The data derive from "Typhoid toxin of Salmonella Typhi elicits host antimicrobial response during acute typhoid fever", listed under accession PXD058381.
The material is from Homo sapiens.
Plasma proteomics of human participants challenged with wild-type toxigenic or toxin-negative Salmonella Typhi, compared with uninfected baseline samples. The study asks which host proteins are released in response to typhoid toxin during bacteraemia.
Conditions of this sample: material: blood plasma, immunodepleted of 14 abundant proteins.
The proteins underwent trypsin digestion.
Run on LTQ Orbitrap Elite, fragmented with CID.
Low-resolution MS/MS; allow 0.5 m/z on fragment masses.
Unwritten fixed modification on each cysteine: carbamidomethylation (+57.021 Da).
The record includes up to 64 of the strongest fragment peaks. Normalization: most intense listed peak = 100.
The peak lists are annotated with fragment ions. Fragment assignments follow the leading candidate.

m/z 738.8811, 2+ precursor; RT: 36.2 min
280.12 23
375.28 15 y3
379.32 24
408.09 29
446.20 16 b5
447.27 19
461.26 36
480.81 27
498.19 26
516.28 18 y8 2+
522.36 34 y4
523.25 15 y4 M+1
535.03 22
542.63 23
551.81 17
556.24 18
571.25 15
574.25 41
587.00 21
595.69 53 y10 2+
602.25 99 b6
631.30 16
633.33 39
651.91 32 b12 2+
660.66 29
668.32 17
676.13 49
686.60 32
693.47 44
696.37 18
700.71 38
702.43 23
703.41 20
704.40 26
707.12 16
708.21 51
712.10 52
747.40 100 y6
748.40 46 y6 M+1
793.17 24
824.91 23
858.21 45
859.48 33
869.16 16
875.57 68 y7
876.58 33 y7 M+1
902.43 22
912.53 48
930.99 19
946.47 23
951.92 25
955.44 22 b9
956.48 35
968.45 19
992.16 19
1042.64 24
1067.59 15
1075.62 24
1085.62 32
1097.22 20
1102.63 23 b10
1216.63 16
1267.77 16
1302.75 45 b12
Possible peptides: {"[Formyl]-TSAGTRQPQFISR": "80%", "TS[Formyl]AGTRQPQFISR": "5%", "anything else": "15%"}
These differ only in where the modification sits.
From protein: Vitronectin (VTN, P04004) | Residues: 325-337 | Taxon: Homo sapiens | Observed mass: 1475.748 Da